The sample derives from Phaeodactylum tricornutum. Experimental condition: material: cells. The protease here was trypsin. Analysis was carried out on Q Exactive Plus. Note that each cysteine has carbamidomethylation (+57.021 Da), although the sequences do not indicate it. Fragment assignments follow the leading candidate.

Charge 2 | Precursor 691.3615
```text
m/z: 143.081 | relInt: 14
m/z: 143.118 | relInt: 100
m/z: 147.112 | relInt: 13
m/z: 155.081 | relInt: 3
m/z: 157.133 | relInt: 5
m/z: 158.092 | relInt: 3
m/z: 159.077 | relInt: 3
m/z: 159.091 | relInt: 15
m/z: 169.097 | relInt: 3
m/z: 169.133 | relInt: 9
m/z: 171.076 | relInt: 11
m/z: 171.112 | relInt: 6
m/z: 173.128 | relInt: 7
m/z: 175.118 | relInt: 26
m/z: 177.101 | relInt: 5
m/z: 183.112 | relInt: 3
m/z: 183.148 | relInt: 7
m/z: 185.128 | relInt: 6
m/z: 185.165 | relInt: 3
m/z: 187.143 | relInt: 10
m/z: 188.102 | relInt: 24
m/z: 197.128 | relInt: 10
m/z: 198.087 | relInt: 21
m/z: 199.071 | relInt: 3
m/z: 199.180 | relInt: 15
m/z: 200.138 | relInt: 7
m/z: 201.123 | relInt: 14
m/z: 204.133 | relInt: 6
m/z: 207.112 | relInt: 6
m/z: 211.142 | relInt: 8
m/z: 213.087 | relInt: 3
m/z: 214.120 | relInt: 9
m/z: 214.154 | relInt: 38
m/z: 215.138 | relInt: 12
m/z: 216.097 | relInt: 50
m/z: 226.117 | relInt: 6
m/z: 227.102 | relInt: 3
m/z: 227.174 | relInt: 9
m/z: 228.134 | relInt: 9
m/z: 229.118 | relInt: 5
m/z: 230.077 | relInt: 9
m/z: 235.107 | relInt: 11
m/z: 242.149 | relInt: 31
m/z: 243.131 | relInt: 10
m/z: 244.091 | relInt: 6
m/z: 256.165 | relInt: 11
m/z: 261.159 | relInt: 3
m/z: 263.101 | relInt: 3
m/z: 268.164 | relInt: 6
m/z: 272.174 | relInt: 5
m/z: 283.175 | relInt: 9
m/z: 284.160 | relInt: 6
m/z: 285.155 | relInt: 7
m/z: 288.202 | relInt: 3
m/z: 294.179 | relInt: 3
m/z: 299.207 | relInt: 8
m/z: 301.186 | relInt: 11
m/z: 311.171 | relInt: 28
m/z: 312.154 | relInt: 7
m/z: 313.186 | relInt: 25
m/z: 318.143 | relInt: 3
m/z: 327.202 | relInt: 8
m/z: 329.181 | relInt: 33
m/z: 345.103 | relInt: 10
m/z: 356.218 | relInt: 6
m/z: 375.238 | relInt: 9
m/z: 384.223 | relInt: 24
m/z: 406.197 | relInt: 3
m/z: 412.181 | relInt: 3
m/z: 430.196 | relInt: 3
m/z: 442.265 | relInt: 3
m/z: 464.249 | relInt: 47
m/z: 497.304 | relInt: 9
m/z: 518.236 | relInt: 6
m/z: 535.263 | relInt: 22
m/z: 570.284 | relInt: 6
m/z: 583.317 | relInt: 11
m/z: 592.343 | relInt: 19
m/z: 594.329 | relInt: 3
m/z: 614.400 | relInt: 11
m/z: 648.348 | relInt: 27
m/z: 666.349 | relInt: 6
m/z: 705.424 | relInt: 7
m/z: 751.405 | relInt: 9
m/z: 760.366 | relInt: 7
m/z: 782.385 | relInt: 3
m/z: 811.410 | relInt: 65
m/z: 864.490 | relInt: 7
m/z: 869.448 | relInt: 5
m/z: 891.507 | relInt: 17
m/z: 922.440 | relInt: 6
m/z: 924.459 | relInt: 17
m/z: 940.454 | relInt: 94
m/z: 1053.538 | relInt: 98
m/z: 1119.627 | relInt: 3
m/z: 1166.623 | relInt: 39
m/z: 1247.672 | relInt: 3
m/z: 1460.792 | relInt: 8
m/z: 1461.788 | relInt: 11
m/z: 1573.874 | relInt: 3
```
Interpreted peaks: 175.118 y1 +R, 288.202 y2 +I, 375.238 y3 +S, 535.263 y4 +C, 648.348 y5 +L, 811.410 y6 +Y, 940.454 y7 +E, 1053.538 y8 +L, 1166.623 y9 +L, 216.097 b2 +NT, 329.181 b3 +L, 442.265 b4 +L, 158.092 y1-17, 518.236 y4-17, 922.440 y7-18, 198.087 b2-18, 199.071 b2-17, 311.171 b3-18, 312.154 b3-17, 188.102 a2, 301.186 a3, 173.128 int SI-28, 183.112 int SI-18, 187.143 int TL-28, 197.128 int TL-18, 199.180 int LL-28, 201.123 int SI, 215.138 int TL, 227.174 int LL, 243.131 int LE, 356.218 int LLE, 406.197 int LEY
Assignment: NTLLEYLCSIR
Probability: 99%
PTMs: only the fixed ones
Formula: C60H100N16O19S
Calculated mass: 1380.7071 Da
Explained intensity: 49%
Source protein: Aminopeptidase N (PTTT1_LOCUS22163, A0A8J9S8T6)
Position in protein: 375-385
Observed mass: 1380.708 Da
Order not shown by the fragments: N1-T2